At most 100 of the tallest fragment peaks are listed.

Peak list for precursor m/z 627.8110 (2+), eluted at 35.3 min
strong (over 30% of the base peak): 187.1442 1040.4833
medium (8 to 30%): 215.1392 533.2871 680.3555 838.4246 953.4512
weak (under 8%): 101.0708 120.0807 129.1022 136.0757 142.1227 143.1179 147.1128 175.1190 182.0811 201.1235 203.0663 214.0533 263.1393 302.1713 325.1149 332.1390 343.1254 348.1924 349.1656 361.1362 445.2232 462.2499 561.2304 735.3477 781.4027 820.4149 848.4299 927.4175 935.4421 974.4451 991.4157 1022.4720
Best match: TISDGTFALC(pam)R
Est. probability: 0.90
Alternative assignments: n/a
PTMs: propionamide on C10; Monoisotopic mass: 1253.6074 Da; Precursor error: +0.0 ppm; Share of listed intensity explained: 90%; Protein: Interpain A (pin0048, A9J7N5); Residues: 517-527; Protein's organism: Prevotella intermedia; Measured neutral mass: 1253.607 Da; Order taken from the database: T1-I2
Matched peaks: Imm-F = 120.08, y1 = 175.12, a2 = 187.14, int. IS = 201.12, int. SD = 203.07, b2 = 215.14, b3 = 302.17, y2-NH3 = 332.14, y2 = 349.17, int. SDGT = 361.14, y3-NH3 = 445.22, y3 = 462.25, y4 = 533.29, y5 = 680.36, y6 = 781.40, y7-H2O = 820.41, y7 = 838.42, y8-H2O = 935.44, y8 = 953.45, y9-H2O = 1022.47, y9 = 1040.48

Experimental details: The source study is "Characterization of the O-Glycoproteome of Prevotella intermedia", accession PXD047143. The sample was obtained from Prevotella intermedia ATCC 25611 = DSM 20706. Prevotella intermedia was fractionated into membrane, soluble, detergent-extracted inner membrane and outer membrane vesicle samples to characterise its O-glycoproteome. Some membrane and vesicle samples were partially deglycosylated with trifluoromethanesulfonic acid. Proteins were separated by SDS-PAGE into 12 gel segments, digested and analysed by LC-MS/MS. Experimental condition: strain: ATCC 25611. Protease for the digest: trypsin. Spectra were acquired on Orbitrap Fusion Lumos.